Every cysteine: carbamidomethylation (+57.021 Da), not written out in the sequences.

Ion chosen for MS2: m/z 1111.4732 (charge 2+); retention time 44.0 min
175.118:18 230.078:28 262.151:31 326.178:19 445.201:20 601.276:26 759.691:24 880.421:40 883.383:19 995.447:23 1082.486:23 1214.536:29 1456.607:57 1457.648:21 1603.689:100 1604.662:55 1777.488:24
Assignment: EFDNIFDQMSDELDNFSR (fairly high, 90%)
Modifications: none | Calculated monoisotopic mass: 2220.9270 Da | Matched intensity: 57% | Precursor neutral mass: 2220.932 Da | Residues the ladder does not order: E1-I5, D7-M9, E12-F16
Matched peaks: y1 (175.118) | internal DN (230.078) | y2 (262.151) | y7 (880.421) | y8 (995.447) | y9 (1082.486) | y12 (1456.607) | y13 (1603.689)

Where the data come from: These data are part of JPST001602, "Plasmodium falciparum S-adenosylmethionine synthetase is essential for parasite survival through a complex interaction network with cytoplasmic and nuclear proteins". Conditions of this sample: organism: Plasmodium falciparum; strain: NF54; extract: streptavidin pull-down of biotinylated proteins; method: nanoLC-MS/MS Orbitrap Exploris 480 DDA positive mode. Enzymatic digestion was performed using trypsin. Fragmentation type: HCD.